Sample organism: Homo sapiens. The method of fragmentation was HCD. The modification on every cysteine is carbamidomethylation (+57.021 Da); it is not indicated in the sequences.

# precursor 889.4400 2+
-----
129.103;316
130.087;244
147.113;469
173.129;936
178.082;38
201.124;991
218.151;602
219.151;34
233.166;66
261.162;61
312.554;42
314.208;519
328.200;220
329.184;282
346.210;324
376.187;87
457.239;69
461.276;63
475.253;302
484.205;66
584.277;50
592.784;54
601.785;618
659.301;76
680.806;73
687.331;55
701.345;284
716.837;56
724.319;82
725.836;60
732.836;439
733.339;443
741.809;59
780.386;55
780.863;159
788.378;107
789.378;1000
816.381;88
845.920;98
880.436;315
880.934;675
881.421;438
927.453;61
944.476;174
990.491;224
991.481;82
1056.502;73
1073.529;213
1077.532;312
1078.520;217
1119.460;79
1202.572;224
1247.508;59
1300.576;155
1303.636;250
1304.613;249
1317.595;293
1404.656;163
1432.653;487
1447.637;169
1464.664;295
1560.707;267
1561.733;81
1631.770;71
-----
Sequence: SIIFDEERSPEEQAK
Reliability: 0.99
Molecular formula: C76H120N20O29
Theoretical neutral mass: 1776.8530 Da
Mass error: +7.0 ppm
Backbone bonds with an ion: 13 of 14
Protein: Tetratricopeptide repeat protein 4 (TTC4, O95801)
Residues: 66-80
Measured neutral mass: 1776.865 Da
Annotated peaks:
-----
129.103;316 "y1-H2O"
130.087;244 "y1-NH3"
147.113;469 "y1"
173.129;936 "a2"
178.082;38 "?"
201.124;991 "b2"
218.151;602 "y2"
219.151;34 "?"
233.166;66 "int. IF-CO"
261.162;61 "int. IF"
312.554;42 "?"
314.208;519 "b3"
328.200;220 "y3-H2O"
329.184;282 "y3-NH3"
346.210;324 "y3"
376.187;87 "int. IFD"
457.239;69 "y4-H2O"
461.276;63 "b4"
475.253;302 "y4"
484.205;66 "int. PEEQ"
584.277;50 "?"
592.784;54 "y10-H2O++"
601.785;618 "y10++"
659.301;76 "y11++"
680.806;73 "?"
687.331;55 "b6-H2O"
701.345;284 "y6"
716.837;56 "b12++"
724.319;82 "y12-NH3++"
725.836;60 "?"
732.836;439 "y12++"
733.339;443 "y12++ iso1"
741.809;59 "?"
780.386;55 "?"
780.863;159 "b13++"
788.378;107 "y7"
789.378;1000 "y13++"
816.381;88 "b14++"
845.920;98 "y14++"
880.436;315 "parent-H2O++"
880.934;675 "parent-NH3++"
881.421;438 "?"
927.453;61 "y8-NH3"
944.476;174 "y8"
990.491;224 "b8"
991.481;82 "?"
1056.502;73 "y9-NH3"
1073.529;213 "y9"
1077.532;312 "b9"
1078.520;217 "?"
1119.460;79 "?"
1202.572;224 "y10"
1247.508;59 "?"
1300.576;155 "y11-NH3"
1303.636;250 "b11"
1304.613;249 "?"
1317.595;293 "y11"
1404.656;163 "?"
1432.653;487 "b12"
1447.637;169 "y12-NH3"
1464.664;295 "y12"
1560.707;267 "b13"
1561.733;81 "?"
1631.770;71 "b14"
-----